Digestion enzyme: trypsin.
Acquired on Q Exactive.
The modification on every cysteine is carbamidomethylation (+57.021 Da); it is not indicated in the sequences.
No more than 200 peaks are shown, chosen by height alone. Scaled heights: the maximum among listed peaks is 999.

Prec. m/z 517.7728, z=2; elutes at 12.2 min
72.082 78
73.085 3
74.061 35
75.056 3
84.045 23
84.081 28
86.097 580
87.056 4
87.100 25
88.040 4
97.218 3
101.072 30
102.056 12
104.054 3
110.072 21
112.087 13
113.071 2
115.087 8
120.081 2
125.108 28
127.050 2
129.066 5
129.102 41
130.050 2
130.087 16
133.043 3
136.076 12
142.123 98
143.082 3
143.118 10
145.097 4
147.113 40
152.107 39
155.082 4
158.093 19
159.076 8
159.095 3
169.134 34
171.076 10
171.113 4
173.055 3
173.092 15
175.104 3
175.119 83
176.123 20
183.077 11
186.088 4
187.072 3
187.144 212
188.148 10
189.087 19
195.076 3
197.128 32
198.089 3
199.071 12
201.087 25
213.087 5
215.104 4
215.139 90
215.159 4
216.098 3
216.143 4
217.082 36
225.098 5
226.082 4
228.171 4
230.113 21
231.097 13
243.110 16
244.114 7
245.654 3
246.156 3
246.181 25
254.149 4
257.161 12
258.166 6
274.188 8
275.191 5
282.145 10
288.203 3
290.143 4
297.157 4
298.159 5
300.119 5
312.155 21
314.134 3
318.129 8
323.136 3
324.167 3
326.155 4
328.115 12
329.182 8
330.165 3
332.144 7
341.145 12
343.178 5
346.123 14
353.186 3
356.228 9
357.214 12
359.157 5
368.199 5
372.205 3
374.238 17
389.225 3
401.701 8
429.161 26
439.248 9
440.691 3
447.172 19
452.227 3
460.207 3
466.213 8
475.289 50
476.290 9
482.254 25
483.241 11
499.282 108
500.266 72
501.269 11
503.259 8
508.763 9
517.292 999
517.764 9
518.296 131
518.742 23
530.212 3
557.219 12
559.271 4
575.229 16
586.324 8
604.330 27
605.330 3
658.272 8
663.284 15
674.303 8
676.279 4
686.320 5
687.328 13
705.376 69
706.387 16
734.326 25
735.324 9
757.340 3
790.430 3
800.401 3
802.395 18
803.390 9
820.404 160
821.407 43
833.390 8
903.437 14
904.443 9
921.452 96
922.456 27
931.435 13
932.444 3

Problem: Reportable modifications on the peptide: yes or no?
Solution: Negative.

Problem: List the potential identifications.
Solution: LTDTETQVK
How sure: 99%

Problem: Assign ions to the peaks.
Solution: imm. V (72.08) | imm. V 13C (73.09) | imm. T (74.06) | imm. E-H2O (84.05) | imm. K-NH3 (84.08) | imm. L/I (86.10) | imm. L/I 13C (87.10) | imm. D (88.04) | imm. Q (101.07) | imm. E (102.06) | y1-H2O (129.10) | y1-NH3 (130.09) | y1 (147.11) | a2 (187.14) | a2 13C (188.15) | int(TD-CO) (189.09) | b2-H2O (197.13) | int(TD-H2O) (199.07) | int(TE-H2O) (213.09) | b2 (215.14) | b2 13C (216.14) | int(TD) (217.08) | y2-H2O (228.17) | int(TQ) (230.11) | int(TE) (231.10) | y2 (246.18) | int(TDT-H2O) (300.12) | b3-H2O (312.16) | int(TET-H2O) (314.13) | int(TDT) (318.13) | int(DTE-H2O) (328.12) | int(TQV) (329.18) | b3 (330.17) | int(TET) (332.14) | int(ETQ-H2O) (341.15) | int(DTE) (346.12) | y3-H2O (356.23) | y3-NH3 (357.21) | int(ETQ) (359.16) | y3 (374.24) | y7-H2O 2+ (401.70) | int(TDTE) (447.17) | y8-H2O 2+ (452.23) | int(TETQ) (460.21) | y4 (475.29) | y4 13C (476.29) | precursor-H2O 2+ (508.76) | y5-H2O (586.32) | y5 (604.33) | y5 13C (605.33) | y6 (705.38) | y7-H2O (802.40) | y7 (820.40) | y7 13C (821.41) | y8-H2O (903.44) | y8-H2O 13C (904.44) | y8 (921.45) | y8 13C (922.46)
Probable second peptide in the scan: EAVACNVDR, 2+, precursor 517.24. Ions: y1 (175.12) | b2 (201.09) | y4 (503.26) | y5 (663.28) | y6 (734.33) | y7 (833.39)